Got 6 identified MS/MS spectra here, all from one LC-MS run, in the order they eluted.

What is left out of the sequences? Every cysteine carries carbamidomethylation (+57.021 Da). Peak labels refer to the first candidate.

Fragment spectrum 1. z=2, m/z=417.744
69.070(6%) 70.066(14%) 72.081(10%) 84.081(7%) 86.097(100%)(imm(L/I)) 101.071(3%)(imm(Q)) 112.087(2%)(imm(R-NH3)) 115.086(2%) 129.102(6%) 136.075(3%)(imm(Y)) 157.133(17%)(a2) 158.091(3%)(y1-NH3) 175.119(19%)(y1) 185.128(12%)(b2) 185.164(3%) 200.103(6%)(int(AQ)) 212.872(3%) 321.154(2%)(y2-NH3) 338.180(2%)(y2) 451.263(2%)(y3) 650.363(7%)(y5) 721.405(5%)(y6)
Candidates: {"IAAQLYR": "near certain, 99%"}
Modifications: none
Calculated monoisotopic mass: 833.4759 Da
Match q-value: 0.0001

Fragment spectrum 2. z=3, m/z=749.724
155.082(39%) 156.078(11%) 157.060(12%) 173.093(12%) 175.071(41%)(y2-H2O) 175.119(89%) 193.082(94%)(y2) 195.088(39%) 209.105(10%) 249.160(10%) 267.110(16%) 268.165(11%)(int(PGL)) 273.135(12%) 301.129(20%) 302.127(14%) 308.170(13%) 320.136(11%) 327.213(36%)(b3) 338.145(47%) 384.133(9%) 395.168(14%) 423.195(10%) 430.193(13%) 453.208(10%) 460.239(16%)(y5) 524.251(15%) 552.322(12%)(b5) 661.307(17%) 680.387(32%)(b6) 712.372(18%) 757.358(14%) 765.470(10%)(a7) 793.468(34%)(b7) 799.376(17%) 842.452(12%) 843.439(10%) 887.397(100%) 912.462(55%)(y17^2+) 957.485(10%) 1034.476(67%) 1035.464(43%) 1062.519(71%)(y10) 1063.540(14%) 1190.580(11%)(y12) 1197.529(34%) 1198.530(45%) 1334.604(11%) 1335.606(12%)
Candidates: {"IGRPQQLYTGAPARDYPGLSS": "very likely, 90%"}
Modifications: none
Calculated monoisotopic mass: 2246.1444 Da
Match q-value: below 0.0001
Probable co-eluting peptide: AEHGLGYAIHYFPEHAYDR (3+, m/z 749.35): y1 175.12, b3 338.15, b4 395.17, y3 453.21, y5 661.31, b8 799.38, y7 887.40, y8 1034.48, y9 1197.53

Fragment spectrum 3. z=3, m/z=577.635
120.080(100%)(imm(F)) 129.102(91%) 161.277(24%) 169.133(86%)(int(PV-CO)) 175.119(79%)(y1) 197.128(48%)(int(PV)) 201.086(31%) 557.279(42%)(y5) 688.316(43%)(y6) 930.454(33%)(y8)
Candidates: {"KVEPVFTELMSAHSR": "very likely, 90%"}
Modifications: none
Calculated monoisotopic mass: 1729.8821 Da
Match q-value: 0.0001

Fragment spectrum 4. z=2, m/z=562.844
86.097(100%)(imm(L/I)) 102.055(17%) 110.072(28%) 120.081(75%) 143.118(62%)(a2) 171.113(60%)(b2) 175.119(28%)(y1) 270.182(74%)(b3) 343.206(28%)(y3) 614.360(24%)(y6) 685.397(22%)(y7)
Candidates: {"GLVAVASAIPAR": "near certain, 99%"}
Modifications: none
Calculated monoisotopic mass: 1123.6713 Da
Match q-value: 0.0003

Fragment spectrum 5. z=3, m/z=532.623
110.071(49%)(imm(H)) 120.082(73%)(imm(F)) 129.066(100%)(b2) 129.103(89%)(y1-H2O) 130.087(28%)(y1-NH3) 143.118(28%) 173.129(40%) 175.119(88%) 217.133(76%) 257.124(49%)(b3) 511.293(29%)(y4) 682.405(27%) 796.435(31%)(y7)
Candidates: {"GAQVLSPFDAVHVQK": "very likely, 90%"}
Modifications: none
Calculated monoisotopic mass: 1594.8467 Da
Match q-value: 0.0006

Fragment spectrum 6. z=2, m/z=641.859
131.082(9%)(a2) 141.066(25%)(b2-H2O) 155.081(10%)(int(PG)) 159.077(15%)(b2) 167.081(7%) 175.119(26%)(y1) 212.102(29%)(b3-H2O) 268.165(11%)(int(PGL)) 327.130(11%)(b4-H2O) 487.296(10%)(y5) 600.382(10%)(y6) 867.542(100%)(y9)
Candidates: {"GTADAPGLLAVAAR": "very likely, 90%"}
Modifications: none
Calculated monoisotopic mass: 1281.7041 Da
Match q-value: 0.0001

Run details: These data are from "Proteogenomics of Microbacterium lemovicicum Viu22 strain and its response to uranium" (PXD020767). Taxon: Microbacterium sp. LEw-1055. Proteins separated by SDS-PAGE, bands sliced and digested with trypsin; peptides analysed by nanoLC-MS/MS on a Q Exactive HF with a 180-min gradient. Sample details: strain: Viu22. Proteins were proteolysed with trypsin. The measurements were made on Q Exactive HF.